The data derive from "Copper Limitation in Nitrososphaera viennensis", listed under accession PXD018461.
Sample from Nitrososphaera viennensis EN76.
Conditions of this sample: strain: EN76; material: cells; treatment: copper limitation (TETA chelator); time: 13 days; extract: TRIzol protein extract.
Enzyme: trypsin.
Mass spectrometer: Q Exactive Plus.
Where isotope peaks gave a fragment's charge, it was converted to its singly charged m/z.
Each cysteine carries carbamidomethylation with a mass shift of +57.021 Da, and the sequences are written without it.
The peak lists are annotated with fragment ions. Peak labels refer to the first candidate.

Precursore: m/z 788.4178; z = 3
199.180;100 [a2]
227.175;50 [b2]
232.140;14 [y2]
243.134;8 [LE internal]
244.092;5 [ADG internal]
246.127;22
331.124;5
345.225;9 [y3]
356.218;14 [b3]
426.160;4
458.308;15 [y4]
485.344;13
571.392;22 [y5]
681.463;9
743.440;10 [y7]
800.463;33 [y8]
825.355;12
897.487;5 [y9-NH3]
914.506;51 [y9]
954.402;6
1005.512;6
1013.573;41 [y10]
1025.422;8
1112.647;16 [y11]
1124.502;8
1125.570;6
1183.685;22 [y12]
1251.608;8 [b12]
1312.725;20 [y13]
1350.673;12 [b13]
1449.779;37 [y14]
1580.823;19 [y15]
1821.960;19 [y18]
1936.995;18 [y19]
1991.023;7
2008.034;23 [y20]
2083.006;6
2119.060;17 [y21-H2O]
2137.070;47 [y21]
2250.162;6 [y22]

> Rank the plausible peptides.
* LLEADGAIMHEAVVNGGDILIGR | secure

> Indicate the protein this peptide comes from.
DNA-directed RNA polymerase subunit beta (rpoB, A0A060HG39), residues 756 to 778.